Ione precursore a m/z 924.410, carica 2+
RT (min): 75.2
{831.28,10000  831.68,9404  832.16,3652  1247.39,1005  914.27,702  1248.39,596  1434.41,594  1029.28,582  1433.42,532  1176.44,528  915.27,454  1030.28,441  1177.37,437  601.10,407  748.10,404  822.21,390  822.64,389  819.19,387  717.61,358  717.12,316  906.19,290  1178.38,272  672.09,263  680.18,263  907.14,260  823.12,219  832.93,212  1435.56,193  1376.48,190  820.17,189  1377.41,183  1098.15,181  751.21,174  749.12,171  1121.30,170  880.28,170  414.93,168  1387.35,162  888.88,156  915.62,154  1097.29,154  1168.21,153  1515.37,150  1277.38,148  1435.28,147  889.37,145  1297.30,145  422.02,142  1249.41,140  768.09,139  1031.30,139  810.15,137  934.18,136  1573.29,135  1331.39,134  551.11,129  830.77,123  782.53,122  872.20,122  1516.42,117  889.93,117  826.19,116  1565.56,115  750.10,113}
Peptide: ADPMGEAFDYAEEFKK (0.99)
Chemical formula: C83H118N18O28S; Monoisotopic mass: 1846.8084 Da; Cleavages seen: 8 of 15; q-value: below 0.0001
Interpreted peaks:
* 601.10 = b6
* 672.09 = b7
* 680.18 = y5
* 717.12 = y12²⁺
* 819.19 = b8
* 820.17 = b8+i
* 822.21 = y14-H2O²⁺
* 831.28 = y14²⁺
* 906.19 = a9
* 914.27 = y7
* 1029.28 = y8
* 1030.28 = y8+i
* 1097.29 = b10
* 1176.44 = y9
* 1177.37 = y9+i
* 1247.39 = y10
* 1248.39 = y10+i
* 1433.42 = y12
* 1434.41 = y12+i

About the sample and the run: Organism(s): Rhizobium cf. leguminosarum. The peptides come from proteins digested with trypsin. Measured on LTQ Orbitrap Elite (CID). Low-resolution MS/MS; allow 0.5 m/z on fragment masses.